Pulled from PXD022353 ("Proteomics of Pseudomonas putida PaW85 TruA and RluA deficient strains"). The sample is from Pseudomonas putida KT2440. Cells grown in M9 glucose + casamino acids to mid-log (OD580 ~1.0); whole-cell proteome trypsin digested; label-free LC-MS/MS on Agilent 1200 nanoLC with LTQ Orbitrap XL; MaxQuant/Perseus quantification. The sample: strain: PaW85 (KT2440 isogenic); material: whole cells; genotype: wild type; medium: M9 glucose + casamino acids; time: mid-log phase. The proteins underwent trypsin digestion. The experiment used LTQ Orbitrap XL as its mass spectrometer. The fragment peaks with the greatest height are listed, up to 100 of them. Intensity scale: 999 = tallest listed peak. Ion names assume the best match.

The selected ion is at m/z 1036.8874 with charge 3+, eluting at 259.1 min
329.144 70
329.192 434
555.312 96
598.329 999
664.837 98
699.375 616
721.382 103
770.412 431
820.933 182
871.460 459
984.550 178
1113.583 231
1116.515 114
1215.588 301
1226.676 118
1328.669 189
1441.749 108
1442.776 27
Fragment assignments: y_3 at 329.19, y_6 at 598.33, y_7 at 699.38, y_8 at 770.41, y_9 at 871.46, y_10 at 984.55, y_11 at 1113.58, y_12 at 1226.68, b_11 at 1116.52, b_12 at 1215.59, b_13 at 1328.67, b_14 at 1441.75, internal QAE at 329.14
Candidate peptides:
1) MGTGVDELLEAVLLQAEILELTATPTAPGR [90%]
PTMs: none; Formula: C136H230N34O46S; Intensity explained: 89%; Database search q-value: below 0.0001; Protein: Translation initiation factor IF-2 (infB, Q88DV7)